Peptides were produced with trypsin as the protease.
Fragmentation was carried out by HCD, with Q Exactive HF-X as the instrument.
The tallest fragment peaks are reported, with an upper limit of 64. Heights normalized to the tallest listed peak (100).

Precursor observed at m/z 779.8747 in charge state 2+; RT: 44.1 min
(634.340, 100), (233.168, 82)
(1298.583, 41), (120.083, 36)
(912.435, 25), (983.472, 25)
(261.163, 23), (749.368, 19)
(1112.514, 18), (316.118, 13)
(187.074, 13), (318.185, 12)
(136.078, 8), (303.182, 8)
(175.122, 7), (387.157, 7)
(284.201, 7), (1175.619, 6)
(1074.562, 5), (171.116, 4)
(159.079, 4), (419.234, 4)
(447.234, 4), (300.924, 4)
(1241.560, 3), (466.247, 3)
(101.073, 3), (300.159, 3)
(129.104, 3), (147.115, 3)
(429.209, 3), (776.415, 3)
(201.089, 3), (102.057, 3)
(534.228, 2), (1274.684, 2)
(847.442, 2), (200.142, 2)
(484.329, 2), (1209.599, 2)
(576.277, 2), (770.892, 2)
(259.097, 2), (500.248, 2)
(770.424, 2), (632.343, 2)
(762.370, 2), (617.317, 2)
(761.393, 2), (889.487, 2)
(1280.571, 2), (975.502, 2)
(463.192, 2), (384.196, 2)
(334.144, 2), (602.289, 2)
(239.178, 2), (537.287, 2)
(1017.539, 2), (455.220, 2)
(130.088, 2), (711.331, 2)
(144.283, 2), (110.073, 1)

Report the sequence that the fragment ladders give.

Precursor record: m/z 779.8747 | charge 2+ | neutral mass 1557.735 Da.

y series, read from the C-terminus, starting from water plus a proton (19.018):
y1 175.122: +156.104 = R
y? 303.182: +128.060 = a gap, perhaps Q, or A + G
y? 466.247: +163.065 = Y
y? 537.287: +71.040 = A
y? 634.340: +97.053 = P
y? 749.368: +115.028 = D
y? 912.435: +163.067 = Y
y? 983.472: +71.037 = A
y? 1112.514: +129.042 = E
y? 1241.560: +129.046 = E
y? 1298.583: +57.023 = G
MH+ - last y ion: 260.16 = a gap, perhaps F + L/I

The b ions, taken from the N-terminus, build up from a proton (1.007):
b2 261.163: +260.156 = a gap, perhaps F + L/I
b3 318.185: +57.022 = G
b4 447.234: +129.049 = E
b5 576.277: +129.043 = E

Sequence with mass gaps: [260.156]GEEAYDPAY[128.060]R.

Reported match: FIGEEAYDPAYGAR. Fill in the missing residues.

FI accounts for the 260.156 gap (calc. 260.152).
GA accounts for the 128.060 gap (calc. 128.059).
Its calculated mass is 1557.710 Da, and the precursor gives 1557.735.

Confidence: confident
Assigned peaks: y6 (634.34), a2 (233.17), y12 (1298.58), immonium F (120.08), y8 (912.44), y9 (983.47), b2 (261.16), y7 (749.37), y10 (1112.51), GEE internal (316.12), GE internal (187.07), b3 (318.19), immonium Y (136.08), y3 (303.18), y1 (175.12), GEEA internal (387.16), IG internal (171.12), GE-CO internal (159.08), a4 (419.23), b4 (447.23), y11 (1241.56), y4 (466.25), IGE internal (300.16), EA internal (201.09), immonium E (102.06), b5 (576.28), EE internal (259.10), y6-NH3 (617.32), y12-H2O (1280.57), y5 (537.29)